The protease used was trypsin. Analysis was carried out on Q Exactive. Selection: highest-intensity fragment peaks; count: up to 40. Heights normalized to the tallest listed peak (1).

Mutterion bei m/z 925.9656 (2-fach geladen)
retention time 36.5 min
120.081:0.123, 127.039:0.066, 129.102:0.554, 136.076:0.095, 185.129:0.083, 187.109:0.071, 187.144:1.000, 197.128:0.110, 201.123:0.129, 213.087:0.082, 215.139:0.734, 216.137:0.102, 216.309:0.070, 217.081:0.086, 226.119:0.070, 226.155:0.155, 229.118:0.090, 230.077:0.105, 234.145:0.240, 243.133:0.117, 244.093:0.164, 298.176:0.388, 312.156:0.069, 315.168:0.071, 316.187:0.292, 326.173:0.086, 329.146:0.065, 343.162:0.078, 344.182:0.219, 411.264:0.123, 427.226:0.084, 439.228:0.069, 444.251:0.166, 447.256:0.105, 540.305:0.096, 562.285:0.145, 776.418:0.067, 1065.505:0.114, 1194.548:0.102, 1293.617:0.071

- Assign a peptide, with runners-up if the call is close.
  TITLEVESSDTIDNVKS
How sure: confident

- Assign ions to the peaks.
  187.144 is a2+; 215.139 is b2+; 298.176 is b3-H2O+; 316.187 is b3+; 234.145 is y2+; 344.182 is internal-TLE; 562.285 is y5+; 201.123 is internal-EV-CO; 411.264 is b4-H2O+; 243.133 is internal-LE; 1065.505 is y10+; 197.128 is b2-H2O+; 230.077 is internal-DN; 447.256 is y4+; 216.137 is y2-H2O+; 1194.548 is y11+; 540.305 is b5-H2O+; 229.118 is internal-EV; 326.173 is internal-TLE-H2O; 217.081 is internal-ES; 343.162 is internal-IDN; 1293.617 is y12+; 776.418 is y7+; 329.146 is internal-DNV

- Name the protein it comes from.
  Polyubiquitin (AA0117_g5843, A0A177DNB5, Alternaria alternata), residues 12 to 28 (not unique: other genes encoding it, 7).

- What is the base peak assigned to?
  m/z 187.144 is identified as a2+, representing the first 2 residues (TI), charge 1+, minus CO.